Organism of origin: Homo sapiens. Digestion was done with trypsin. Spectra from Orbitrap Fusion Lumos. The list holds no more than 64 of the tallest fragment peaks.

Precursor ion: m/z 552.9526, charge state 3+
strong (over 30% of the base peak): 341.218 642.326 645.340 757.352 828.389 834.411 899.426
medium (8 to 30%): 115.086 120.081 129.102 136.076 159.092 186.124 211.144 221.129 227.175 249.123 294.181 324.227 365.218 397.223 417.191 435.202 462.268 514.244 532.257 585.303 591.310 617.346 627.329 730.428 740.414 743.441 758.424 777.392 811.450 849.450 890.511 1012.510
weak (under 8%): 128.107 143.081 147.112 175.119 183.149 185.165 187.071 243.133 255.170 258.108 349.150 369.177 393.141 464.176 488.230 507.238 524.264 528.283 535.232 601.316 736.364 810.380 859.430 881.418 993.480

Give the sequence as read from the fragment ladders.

Taking the precursor at m/z 552.9526 with its charge of 3+, we get a neutral mass of 1655.836 Da.

y ions: C-terminus first, starting mass water plus a proton (19.018):
y1 147.112: +128.094 = K
y2 294.181: +147.069 = F
y3 365.218: +71.037 = A
y4 528.283: +163.065 = Y
y5 585.303: +57.020 = G
y6 642.326: +57.023 = G
y7 757.352: +115.026 = D
y8 828.389: +71.037 = A
y9 899.426: +71.037 = A
y10 1012.510: +113.084 = L/I
From the end of the y ladder to the whole peptide (MH+): 644.33 = an unread stretch

The b ladder begins at 1.007 (a proton) and is read from the N-terminus:
b2 249.123: +248.116 = tentatively F + T, order unknown
b3 435.202: +186.079 = W
b4 532.257: +97.055 = P
b5 645.340: +113.083 = L/I
b6 758.424: +113.084 = L/I

These steps get as far as [248.116 Da]WPLLAADGGYAFK, leaving the gaps open. Leu and Ile weigh the same, so both are written L.

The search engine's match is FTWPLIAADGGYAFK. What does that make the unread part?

FT weighs 248.116, for the gap of 248.116.
Its calculated mass is 1655.835 Da, and the precursor gives 1655.836.

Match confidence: high
Annotated peaks:
147.11 → y1
294.18 → y2
365.22 → y3
528.28 → y4
585.30 → y5
642.33 → y6
757.35 → y7
828.39 → y8
899.43 → y9
1012.51 → y10
249.12 → b2
435.20 → b3
532.26 → b4
645.34 → b5
758.42 → b6
129.10 → y1-H2O
810.38 → y8-H2O
881.42 → y9-H2O
417.19 → b3-H2O
514.24 → b4-H2O
627.33 → b5-H2O
740.41 → b6-H2O
811.45 → b7-H2O
221.13 → a2
617.35 → a5
730.43 → a6
115.09 → internal AA-CO
143.08 → internal AA
183.15 → internal PL-CO
187.07 → internal AD
211.14 → internal PL
227.18 → internal LI
258.11 → internal AAD
324.23 → internal PLI
349.15 → internal GGYA
393.14 → internal DGGY
397.22 → internal WPL
120.08 → F immonium
136.08 → Y immonium
159.09 → W immonium